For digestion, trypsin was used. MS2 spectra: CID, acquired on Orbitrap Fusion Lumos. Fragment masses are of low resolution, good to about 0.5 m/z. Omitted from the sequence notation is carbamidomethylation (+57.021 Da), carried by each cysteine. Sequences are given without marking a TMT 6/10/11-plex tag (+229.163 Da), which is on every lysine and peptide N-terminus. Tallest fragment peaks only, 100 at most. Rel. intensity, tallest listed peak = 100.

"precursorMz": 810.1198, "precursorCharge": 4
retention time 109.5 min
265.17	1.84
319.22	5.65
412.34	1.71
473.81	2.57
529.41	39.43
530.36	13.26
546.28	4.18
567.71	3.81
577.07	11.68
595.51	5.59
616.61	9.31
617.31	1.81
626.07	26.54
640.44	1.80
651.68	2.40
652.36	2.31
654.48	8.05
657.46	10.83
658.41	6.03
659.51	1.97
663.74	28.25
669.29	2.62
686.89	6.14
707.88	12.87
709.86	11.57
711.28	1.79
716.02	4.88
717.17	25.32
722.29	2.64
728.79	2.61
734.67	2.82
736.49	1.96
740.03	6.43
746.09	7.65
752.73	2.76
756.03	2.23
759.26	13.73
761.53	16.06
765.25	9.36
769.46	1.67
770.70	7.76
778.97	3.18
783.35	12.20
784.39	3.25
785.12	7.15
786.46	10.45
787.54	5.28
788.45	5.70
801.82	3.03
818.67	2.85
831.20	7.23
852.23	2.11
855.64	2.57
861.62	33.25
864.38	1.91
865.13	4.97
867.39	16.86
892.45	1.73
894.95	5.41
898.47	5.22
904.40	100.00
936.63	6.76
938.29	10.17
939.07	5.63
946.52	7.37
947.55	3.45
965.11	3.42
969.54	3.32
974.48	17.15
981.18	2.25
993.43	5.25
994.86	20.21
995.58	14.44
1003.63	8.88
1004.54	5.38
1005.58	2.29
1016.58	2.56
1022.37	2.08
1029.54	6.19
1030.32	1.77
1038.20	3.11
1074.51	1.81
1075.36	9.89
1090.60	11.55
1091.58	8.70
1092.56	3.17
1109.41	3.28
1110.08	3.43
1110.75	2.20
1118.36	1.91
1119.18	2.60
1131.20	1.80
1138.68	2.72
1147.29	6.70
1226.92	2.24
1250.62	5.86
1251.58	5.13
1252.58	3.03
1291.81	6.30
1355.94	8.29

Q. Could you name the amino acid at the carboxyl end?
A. Arginine (R).

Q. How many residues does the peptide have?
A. 25 residues.

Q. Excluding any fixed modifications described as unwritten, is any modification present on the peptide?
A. No modification to report.

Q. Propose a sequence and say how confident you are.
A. LEYGGQTWHEHCFLCSGCEQPLGSR
ID confidence: high, 99%

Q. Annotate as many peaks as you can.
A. y3 +GSR = 319.22, y5 +PL = 529.41, y6 +Q = 657.46, y7 +E = 786.46, y8 +C = 946.52, y8(2+) = 473.81, y9 +G = 1003.63, y10 +S = 1090.60, y11 +C = 1250.62, y13(2+) +FL = 756.03, y15(2+) +HC = 904.40, b12(3+) = 577.07, b13(2+) +F = 938.29, b14(2+) +L = 994.86, b14(3+) = 663.74, y11(2+) or b13(3+) = 626.07, y5 13C = 530.36, y6 13C = 658.41, y7 13C = 787.54, y8 13C = 947.55, y9 13C = 1004.54, y10 13C = 1091.58, y11 13C = 1251.58

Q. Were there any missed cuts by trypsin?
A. There are none.

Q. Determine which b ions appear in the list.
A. b12, b13 and b14.